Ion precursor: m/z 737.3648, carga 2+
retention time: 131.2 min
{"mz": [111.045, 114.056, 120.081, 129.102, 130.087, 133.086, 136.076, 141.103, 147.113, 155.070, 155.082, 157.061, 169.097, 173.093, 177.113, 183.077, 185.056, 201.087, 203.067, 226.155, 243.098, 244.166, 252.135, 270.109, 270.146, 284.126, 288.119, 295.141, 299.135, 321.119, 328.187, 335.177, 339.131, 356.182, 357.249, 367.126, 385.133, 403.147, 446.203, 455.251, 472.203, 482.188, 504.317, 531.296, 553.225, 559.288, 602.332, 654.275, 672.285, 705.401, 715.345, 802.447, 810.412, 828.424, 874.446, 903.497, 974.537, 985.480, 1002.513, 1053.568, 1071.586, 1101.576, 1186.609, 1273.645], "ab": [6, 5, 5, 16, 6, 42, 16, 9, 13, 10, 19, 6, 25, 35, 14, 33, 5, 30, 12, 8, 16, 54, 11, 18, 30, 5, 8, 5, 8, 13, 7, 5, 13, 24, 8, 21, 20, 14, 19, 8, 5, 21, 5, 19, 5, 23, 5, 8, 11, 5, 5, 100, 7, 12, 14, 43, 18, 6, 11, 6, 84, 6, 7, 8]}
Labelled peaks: 120.081 [F immonium]; 129.102 [y1-H2O]; 130.087 [y1-NH3]; 141.103 [int(PA-CO)]; 147.113 [y1]; 169.097 [int(PA)]; 173.093 [a2]; 183.077 [b2-H2O]; 185.056 [int(SD-H2O)]; 201.087 [b2]; 203.067 [int(SD)]; 226.155 [y2-H2O]; 244.166 [y2]; 252.135 [int(PAT-H2O)]; 270.109 [b3-H2O]; 270.146 [int(PAT)]; 284.126 [int(DPA)]; 288.119 [b3]; 299.135 [int(PSN)]; 357.249 [y3]; 385.133 [b4-H2O]; 403.147 [b4]; 446.203 [int(PSNF)]; 482.188 [b5-H2O]; 504.317 [y4]; 553.225 [b6-H2O]; 559.288 [int(PSNFL)]; 654.275 [b7-H2O]; 672.285 [b7]; 705.401 [y6]; 802.447 [y7]; 903.497 [y8]; 974.537 [y9]; 1053.568 [y10-H2O]; 1071.586 [y10]; 1186.609 [y11]; 1273.645 [y12]
Rank 1: EASDPATPSNFLPK, probability 99%
PTMs: none | Precursor error: +0.2 ppm | Bonds covered: 11 of 13 | Protein: Serine/threonine-protein kinase N3 (PKN3, Q6P5Z2) | Measured neutral mass: 1472.715 Da | Order taken from the database: E1-A2, S9-N10

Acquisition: The sample material stems from Homo sapiens. The proteins had been digested by trypsin. Fragmentation by HCD.